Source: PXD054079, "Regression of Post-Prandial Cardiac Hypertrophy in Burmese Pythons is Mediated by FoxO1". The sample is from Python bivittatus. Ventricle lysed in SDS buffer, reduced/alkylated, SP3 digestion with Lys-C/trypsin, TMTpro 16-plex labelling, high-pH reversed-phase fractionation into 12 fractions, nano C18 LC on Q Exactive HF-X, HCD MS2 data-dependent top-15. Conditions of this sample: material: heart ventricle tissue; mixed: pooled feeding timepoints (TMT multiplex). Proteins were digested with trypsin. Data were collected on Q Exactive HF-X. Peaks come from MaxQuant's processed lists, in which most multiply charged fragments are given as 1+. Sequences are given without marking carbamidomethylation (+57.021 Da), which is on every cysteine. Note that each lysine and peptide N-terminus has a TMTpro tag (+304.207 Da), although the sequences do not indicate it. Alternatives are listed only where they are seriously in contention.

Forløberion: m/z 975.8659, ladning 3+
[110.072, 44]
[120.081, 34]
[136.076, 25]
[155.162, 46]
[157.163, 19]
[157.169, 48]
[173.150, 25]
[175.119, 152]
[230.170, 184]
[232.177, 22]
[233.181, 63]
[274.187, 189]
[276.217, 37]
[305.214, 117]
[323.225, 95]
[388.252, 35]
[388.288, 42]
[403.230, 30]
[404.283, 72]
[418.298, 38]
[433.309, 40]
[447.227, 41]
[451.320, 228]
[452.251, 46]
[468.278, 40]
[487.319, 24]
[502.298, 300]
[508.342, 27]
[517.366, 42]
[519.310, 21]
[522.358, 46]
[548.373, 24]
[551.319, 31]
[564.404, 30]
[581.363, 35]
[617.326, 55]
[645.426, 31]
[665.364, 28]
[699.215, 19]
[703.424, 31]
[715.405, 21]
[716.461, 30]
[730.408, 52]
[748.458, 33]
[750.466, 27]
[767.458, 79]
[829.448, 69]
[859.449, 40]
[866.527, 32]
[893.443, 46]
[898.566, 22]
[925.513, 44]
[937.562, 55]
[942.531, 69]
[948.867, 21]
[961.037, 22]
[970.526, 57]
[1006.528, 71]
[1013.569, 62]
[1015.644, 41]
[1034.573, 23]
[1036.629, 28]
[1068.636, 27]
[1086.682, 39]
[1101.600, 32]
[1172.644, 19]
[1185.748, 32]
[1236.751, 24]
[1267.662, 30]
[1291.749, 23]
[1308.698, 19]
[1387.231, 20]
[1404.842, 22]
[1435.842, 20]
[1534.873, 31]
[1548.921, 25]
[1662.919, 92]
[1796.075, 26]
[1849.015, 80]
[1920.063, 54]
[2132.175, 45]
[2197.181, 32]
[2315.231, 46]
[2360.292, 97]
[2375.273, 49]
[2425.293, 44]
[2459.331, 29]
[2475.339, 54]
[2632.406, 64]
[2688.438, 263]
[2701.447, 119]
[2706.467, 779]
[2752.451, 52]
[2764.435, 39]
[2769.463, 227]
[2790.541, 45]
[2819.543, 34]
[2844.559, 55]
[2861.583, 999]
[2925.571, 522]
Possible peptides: {"M[Oxidation]VNNNLASVEELKEIDVEVR": "99%"}
PTMs: oxidation on M1; Chemical formula: C113[13C]14H215N29[15N]4O42S; Precursor error: -0.5 ppm; Intensity explained: 31%; Backbone bonds with an ion: 16 of 19; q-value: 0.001; From protein: Pyruvate dehydrogenase E1 component subunit alpha (PDHA1, A0A9F5N4L9); Protein positions: 269-288; Species: Python bivittatus; Neutral mass: 2924.576 Da; Order not shown by the fragments: S8-V9
Fragment matches:
y(1)	175.119
y(2)	274.187
tag ion	305.214
y(3)	403.230
b(1)	452.251
b(2)-CH4SO	487.319
y(4)	502.298
b(2)	551.319
y(5)	617.326
b(3)	665.364
b(4)-CH4SO	715.405
y(6)	730.408
b(5)-CH4SO	829.448
y(7)	859.449
b(5)	893.443
b(6)-CH4SO	942.531
b(6)	1006.528
b(7)-CH4SO	1013.569
y(8)	1291.749
y(9)	1404.842
y(11)	1662.919
y(13)	1849.015
y(14)	1920.063
b(14)-CH4SO	2132.175
b(16)-CH4SO	2360.292
y(18)	2375.273
parent	2925.571